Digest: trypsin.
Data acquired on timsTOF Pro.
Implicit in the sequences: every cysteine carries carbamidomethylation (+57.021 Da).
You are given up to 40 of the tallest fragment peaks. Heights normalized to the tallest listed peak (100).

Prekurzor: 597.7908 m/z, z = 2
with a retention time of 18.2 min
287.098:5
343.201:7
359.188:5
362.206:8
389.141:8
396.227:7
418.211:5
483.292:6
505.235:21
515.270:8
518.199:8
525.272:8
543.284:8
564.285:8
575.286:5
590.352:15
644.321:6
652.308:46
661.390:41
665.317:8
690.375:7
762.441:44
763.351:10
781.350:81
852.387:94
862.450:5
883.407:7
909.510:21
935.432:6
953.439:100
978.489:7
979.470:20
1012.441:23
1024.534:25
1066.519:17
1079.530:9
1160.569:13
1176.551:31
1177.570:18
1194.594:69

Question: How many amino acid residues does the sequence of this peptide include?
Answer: The peptide is 12 residues long.

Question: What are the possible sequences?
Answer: GAITAEFSGDAR
Estimated confidence: 99%
Alternatives: none found

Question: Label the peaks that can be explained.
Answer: b4+ = 343.201, b5-H2O+ = 396.227, y4+ = 418.211, y5+ = 505.235, b6-H2O+ = 525.272, b6+ = 543.284, y6+ = 652.308, y7-H2O+ = 763.351, y7+ = 781.350, y8+ = 852.387, y9-H2O+ = 935.432, y9+ = 953.439, y10+ = 1066.519